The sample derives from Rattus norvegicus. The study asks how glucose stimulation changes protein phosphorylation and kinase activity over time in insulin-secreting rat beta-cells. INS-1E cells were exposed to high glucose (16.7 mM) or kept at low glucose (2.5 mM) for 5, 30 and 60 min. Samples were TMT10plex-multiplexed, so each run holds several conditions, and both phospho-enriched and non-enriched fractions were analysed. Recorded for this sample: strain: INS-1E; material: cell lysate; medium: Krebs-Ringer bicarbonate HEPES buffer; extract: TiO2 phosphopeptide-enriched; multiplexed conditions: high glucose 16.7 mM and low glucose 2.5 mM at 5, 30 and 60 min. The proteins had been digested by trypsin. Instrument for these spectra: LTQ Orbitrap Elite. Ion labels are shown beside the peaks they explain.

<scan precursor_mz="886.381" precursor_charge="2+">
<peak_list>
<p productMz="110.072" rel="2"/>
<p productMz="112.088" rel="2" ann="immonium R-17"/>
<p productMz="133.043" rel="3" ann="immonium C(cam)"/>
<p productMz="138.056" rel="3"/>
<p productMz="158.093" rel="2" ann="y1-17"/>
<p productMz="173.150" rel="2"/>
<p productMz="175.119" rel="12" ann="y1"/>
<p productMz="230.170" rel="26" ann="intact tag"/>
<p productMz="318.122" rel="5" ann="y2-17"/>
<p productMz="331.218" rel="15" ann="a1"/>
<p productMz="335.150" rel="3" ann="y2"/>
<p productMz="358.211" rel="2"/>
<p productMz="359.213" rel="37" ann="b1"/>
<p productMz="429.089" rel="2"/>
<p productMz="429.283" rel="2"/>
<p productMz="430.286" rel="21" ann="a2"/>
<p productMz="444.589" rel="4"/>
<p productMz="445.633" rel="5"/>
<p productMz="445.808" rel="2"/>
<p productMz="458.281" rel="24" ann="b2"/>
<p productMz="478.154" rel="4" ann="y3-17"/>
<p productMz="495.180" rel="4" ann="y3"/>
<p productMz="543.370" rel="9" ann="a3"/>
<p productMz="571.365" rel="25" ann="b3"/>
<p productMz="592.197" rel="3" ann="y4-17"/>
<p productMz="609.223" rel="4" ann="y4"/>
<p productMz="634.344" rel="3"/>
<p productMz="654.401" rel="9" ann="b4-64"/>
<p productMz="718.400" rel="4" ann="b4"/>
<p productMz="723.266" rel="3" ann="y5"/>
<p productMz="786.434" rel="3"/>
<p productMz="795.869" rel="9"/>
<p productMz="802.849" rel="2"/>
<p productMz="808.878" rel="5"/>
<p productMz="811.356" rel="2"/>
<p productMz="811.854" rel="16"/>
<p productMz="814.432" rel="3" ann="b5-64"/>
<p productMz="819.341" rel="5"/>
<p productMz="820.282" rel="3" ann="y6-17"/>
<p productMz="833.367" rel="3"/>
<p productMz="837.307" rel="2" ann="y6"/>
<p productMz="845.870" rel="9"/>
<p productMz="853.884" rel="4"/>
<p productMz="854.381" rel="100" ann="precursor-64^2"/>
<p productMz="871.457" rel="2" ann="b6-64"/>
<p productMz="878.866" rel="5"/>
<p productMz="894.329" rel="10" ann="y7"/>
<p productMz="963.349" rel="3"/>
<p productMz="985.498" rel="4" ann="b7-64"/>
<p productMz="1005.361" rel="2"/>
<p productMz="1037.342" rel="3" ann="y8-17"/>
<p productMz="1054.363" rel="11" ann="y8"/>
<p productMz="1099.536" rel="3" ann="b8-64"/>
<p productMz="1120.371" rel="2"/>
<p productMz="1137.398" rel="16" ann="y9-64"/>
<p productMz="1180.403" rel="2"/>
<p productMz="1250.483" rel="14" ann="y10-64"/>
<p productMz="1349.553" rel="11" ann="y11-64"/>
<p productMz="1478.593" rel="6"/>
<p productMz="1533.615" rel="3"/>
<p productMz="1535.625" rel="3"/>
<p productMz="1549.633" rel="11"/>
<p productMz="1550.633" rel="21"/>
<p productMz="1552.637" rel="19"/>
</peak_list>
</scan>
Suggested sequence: (tmt)-EVLM(ox)C(cam)GNNNC(cam)C(cam)R 0.99
Modifications: a TMT 6/10/11-plex tag on the N-terminus, oxidation on M4, carbamidomethylation on C5, carbamidomethylation on C10 and carbamidomethylation on C11 | Monoisotopic mass: 1770.7473 Da | Explained intensity: 71% | Cleavages seen: 11 of 11 | Source protein: DNA (cytosine-5)-methyltransferase 3A (Dnmt3a, Q1LZ53) | Protein positions: 541-552 | Protein's organism: Rattus norvegicus | Order not fixed by the main ion series: none